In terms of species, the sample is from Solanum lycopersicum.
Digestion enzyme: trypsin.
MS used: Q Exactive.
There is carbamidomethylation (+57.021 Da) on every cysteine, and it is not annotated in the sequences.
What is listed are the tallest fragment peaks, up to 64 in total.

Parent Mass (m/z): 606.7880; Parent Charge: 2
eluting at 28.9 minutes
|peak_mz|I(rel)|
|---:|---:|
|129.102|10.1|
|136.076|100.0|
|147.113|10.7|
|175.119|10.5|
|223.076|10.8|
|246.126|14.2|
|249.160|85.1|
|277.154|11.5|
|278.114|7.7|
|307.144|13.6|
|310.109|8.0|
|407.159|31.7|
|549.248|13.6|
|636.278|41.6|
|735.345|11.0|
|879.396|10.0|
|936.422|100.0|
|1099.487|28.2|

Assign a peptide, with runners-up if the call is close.
IYGGSVSGANCK, probability 0.99

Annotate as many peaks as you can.
129.102 = y(1)-H2O | 136.076 = immonium Y | 147.113 = y(1) | 249.160 = a(2) | 277.154 = b(2) | 278.114 = internal-YGG | 307.144 = y(2) | 549.248 = y(5) | 636.278 = y(6) | 735.345 = y(7) | 879.396 = y(9) | 936.422 = y(10) | 1099.487 = y(11)

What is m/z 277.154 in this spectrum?
You are looking at b(2) at m/z 277.154, which corresponds to the first 2 residues (IY), charge 1+.

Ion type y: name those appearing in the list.
y1, y2, y5, y6, y7, y9, y10 and y11.

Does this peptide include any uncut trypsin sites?
None present.

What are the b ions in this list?
b2.